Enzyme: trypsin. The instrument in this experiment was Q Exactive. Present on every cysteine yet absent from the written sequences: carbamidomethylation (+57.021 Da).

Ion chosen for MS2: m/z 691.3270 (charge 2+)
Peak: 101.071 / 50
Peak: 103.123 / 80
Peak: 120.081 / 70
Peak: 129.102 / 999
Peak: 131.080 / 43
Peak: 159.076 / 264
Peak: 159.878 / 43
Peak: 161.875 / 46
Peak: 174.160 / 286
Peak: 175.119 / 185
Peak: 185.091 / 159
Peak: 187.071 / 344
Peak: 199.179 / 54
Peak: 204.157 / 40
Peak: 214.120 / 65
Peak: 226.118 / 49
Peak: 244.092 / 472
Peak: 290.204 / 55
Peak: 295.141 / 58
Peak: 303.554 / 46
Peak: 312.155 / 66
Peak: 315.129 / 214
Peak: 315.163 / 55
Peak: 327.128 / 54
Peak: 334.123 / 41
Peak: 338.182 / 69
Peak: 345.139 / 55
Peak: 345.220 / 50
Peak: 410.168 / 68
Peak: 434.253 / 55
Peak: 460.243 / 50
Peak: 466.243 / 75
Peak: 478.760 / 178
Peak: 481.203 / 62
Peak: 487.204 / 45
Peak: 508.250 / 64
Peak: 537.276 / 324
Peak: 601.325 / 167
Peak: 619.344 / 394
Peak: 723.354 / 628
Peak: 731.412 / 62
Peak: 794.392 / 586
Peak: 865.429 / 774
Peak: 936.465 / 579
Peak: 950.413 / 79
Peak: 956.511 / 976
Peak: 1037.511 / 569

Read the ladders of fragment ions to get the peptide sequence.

The precursor at m/z 691.3270, charge 2+, has a neutral mass of 1380.639 Da.

y ladder as read from the C-terminus, with water plus a proton (19.018) as the base:
y1 175.119: +156.101 = R
y2 338.182: +163.063 = Y
y3 466.243: +128.061 = Q
y4 537.276: +71.033 = A
y5 723.354: +186.078 = W
y6 794.392: +71.038 = A
y7 865.429: +71.037 = A
y8 936.465: +71.036 = A
y9 1037.511: +101.046 = T
What remains between the final y ion and the whole peptide (MH+)? 344.14 = residues not identified by this step

From the N-terminus, the b series, with one proton (1.007) as its origin:
b ion 187.071: +186.064 = a gap that may be W, or A + D, or E + G (this step gives no order)
b ion 244.092: +57.021 = G
b ion 345.139: +101.047 = T

These singly charged ions give only part of the sequence: {186.064}GTTAAAWAQYR.

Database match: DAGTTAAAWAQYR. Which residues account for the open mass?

- DA: calculated 186.064, observed 186.064
Total: 1380.642 Da calculated, 1380.639 Da from the precursor.

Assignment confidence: confident, 99%
Matched peaks:
175.119	y(1) +R
338.182	y(2) +Y
466.243	y(3) +Q
537.276	y(4) +A
723.354	y(5) +W
794.392	y(6) +A
865.429	y(7) +A
936.465	y(8) +A
1037.511	y(9) +T
187.071	b(2) +DA
244.092	b(3) +G
345.139	b(4) +T
327.128	b(4)-H2O
159.076	a(2)
214.120	int(AAA)
315.163	int(TAAA)
101.071	Imm-Q